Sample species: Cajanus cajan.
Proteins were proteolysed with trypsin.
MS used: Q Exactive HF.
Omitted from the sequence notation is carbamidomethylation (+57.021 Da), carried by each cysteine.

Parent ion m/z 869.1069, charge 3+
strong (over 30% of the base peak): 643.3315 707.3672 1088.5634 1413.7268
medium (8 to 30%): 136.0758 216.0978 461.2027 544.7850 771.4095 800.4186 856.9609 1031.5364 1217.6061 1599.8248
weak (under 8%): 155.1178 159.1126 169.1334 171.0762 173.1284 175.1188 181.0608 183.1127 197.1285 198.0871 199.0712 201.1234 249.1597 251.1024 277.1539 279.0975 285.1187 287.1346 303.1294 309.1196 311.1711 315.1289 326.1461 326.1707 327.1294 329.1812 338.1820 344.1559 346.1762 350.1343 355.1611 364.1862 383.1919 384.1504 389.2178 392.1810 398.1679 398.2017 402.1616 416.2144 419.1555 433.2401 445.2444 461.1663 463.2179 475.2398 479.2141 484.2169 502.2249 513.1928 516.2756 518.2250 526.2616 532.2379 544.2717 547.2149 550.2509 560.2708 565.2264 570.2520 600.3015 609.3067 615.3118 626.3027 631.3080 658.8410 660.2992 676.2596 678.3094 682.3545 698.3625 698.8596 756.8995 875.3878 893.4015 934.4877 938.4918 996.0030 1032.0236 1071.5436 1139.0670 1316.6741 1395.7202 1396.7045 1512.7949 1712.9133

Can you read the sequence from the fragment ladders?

For the precursor at m/z 869.1069 in charge state 3+, the neutral mass is 2604.299 Da.

y ladder, read from the C-terminal end, beginning with water plus a proton (19.018):
y1 175.1188: +156.1010 = R
y2 338.1820: +163.0632 = Y
y3 475.2398: +137.0578 = H
y5 643.3315: +168.0917 = a gap that could be A + P
y7 934.4877: +291.1562 = a gap that could be K + Y
y8 1031.5364: +97.0487 = P
y9 1088.5634: +57.0270 = G
y10 1217.6061: +129.0427 = E
y11 1316.6741: +99.0680 = V
y12 1413.7268: +97.0527 = P
y13 1512.7949: +99.0681 = V
y14 1599.8248: +87.0299 = S
y15 1712.9133: +113.0885 = L/I
The gap from the last y ion to the whole peptide (MH+) is 892.39, which corresponds to an open gap

Take a proton (1.007) as the start and read the b series from the N-terminus:
b2 201.1234: +200.1161 = a gap that could be L/I + S, or T + V
b3 329.1812: +128.0578 = Q
b4 416.2144: +87.0332 = S
b5 544.2717: +128.0573 = Q
b6 615.3118: +71.0401 = A
b8 893.4015: +278.0897 = a gap that could be D + Y, or F + M, or M + M(+15.99)

That gives <200.1161>QSQA<278.0897>LSVPVEGP<291.1562><168.0917>HYR; these steps do not settle the rest. I and L are not distinguished.

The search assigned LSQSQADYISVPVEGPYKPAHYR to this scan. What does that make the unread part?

- LS: calculated 200.116, observed 200.1161
- DY: calculated 278.090, observed 278.0897
- YK: calculated 291.158, observed 291.1562
- PA: calculated 168.090, observed 168.0917
Calculated mass 2604.297 Da; observed 2604.299 Da.

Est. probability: 99%
Fragment matches: 1413.7268 (y12), 707.3672 (y12^2+), 1088.5634 (y9), 643.3315 (y5), 1031.5364 (y8), 216.0978 (int SQ), 1217.6061 (y10), 800.4186 (y14^2+), 1599.8248 (y14), 136.0758 (imm Y), 544.7850 (y9^2+), 856.9609 (y15^2+), 756.8995 (y13^2+), 609.3067 (y10^2+), 311.1711 (b3-18), 169.1334 (int VP-28), 350.1343 (int ADY), 326.1707 (int PVE), 1396.7045 (y12-17), 198.0871 (int SQ-18), 279.0975 (int DY), 197.1285 (int VP), 1316.6741 (y11), 938.4918 (y16^2+), 346.1762 (int YIS-18), 1512.7949 (y13), 996.0030 (y17^2+), 1139.0670 (y20^2+), 173.1284 (a2), 416.2144 (b4), 201.1234 (b2), 175.1188 (y1), 251.1024 (int DY-28), 402.1616 (int SQAD), 287.1346 (int SQA), 516.2756 (y8^2+), 658.8410 (y11^2+), 277.1539 (int YI), 303.1294 (int SQS), 475.2398 (y3), 383.1919 (int PVEG), 315.1289 (int QAD), 183.1127 (b2-18), 479.2141 (int DYIS), 398.2017 (b4-18), 600.3015 (y10-18^2+), 392.1810 (int DYI), 249.1597 (int YI-28), 338.1820 (y2), 329.1812 (b3), 463.2179 (int ADYI), 364.1862 (int YIS), 326.1461 (int QSQ-18), 698.8596 (y12-17^2+), 389.2178 (int PYK), 698.3625 (y12-18^2+), 1395.7202 (y12-18), 875.3878 (b8-18), 893.4015 (b8), 285.1187 (int SQS-18), 626.3027 (y5-17), 615.3118 (b6), 934.4877 (y7), 526.2616 (b5-18), 344.1559 (int QSQ), 1712.9133 (y15), 544.2717 (b5), 1071.5436 (y9-17)